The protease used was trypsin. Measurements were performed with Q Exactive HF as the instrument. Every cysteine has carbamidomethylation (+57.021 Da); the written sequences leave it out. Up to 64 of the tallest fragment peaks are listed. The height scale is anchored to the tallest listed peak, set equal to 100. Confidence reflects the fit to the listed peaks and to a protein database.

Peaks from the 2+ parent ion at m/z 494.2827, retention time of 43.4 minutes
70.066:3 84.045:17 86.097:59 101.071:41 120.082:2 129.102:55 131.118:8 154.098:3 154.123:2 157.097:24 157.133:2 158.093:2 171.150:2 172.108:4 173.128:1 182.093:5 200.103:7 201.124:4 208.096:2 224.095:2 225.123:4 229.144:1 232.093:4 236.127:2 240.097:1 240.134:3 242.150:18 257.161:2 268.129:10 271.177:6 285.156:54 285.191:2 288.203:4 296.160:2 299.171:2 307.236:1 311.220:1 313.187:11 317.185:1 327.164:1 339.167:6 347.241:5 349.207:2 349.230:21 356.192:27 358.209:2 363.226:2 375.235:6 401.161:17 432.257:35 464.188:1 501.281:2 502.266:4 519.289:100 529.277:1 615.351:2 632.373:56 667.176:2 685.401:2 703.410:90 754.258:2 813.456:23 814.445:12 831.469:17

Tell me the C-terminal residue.
Arginine (R).

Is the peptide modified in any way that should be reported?
Yes, specifically carbamylation on the N-terminus.

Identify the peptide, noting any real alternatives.
[Carbamyl]-IQALSGSLR
Est. probability: 0.85

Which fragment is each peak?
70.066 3 n/a
84.045 17 immonium Q-NH3
86.097 59 immonium L/I
101.071 41 immonium Q
120.082 2 n/a
129.102 55 a1
131.118 8 n/a
154.098 3 n/a
154.123 2 n/a
157.097 24 b1
157.133 2 n/a
158.093 2 y1-NH3
171.150 2 n/a
172.108 4 int QA-CO
173.128 1 int LS-CO
182.093 5 n/a
200.103 7 int QA
201.124 4 int LS
208.096 2 n/a
224.095 2 n/a
225.123 4 n/a
229.144 1 n/a
232.093 4 int SGS
236.127 2 n/a
240.097 1 n/a
240.134 3 n/a
242.150 18 n/a
257.161 2 a2
268.129 10 b2-NH3
271.177 6 y2-NH3
285.156 54 b2
285.191 2 n/a
288.203 4 y2
296.160 2 n/a
299.171 2 n/a
307.236 1 n/a
311.220 1 n/a
313.187 11 int QAL
317.185 1 n/a
327.164 1 n/a
339.167 6 b3-NH3
347.241 5 n/a
349.207 2 n/a
349.230 21 n/a
356.192 27 b3
358.209 2 y3-NH3
363.226 2 n/a
375.235 6 y3
401.161 17 n/a
432.257 35 y4
464.188 1 n/a
501.281 2 y5-H2O
502.266 4 y5-NH3
519.289 100 y5
529.277 1 n/a
615.351 2 y6-NH3
632.373 56 y6
667.176 2 n/a
685.401 2 y7-H2O
703.410 90 y7
754.258 2 n/a
813.456 23 n/a
814.445 12 y8-NH3
831.469 17 y8

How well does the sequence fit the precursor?
Since the calculated m/z is 494.2827, the error works out to 0.0 ppm.